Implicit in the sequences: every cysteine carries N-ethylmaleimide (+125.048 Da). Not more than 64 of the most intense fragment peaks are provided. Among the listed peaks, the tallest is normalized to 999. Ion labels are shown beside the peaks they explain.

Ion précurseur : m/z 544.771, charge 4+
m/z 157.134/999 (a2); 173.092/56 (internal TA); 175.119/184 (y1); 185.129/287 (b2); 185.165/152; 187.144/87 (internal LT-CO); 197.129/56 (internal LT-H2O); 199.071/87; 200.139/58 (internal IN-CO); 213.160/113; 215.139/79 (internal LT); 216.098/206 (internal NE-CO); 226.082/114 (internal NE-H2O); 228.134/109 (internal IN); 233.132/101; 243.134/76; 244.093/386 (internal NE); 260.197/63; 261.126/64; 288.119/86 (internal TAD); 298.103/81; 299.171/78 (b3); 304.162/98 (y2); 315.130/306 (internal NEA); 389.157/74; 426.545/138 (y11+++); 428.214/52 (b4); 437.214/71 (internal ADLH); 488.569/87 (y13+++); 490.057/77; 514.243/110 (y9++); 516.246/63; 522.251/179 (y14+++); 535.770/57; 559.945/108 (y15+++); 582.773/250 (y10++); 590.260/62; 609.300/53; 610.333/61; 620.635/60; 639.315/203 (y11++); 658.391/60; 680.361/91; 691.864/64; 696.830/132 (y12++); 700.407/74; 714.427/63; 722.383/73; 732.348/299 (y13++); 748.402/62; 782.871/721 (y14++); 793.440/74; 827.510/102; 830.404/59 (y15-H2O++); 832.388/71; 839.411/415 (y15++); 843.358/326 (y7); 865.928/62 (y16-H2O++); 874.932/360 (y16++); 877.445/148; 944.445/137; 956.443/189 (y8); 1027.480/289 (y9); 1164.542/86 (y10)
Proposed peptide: AINEALTADLHAIGSHEEER
Est. probability: 99%
Next best: none
Molecular formula: C91H146N28O34
Share of listed intensity explained: 76%
Backbone bonds with an ion: 14 of 19
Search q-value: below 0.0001
Observed mass: 2175.055 Da
Residues whose order the peaks leave open: A1-I2, G14-E18

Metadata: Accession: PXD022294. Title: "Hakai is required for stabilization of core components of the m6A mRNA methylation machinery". The sample under study is from Drosophila melanogaster. Conditions of this sample: strain: S2R+; material: cells; genotype: control knockdown (lacZ dsRNA). Proteolysis was carried out with trypsin. Instrument used: Q Exactive Plus. Fragmentation used: HCD.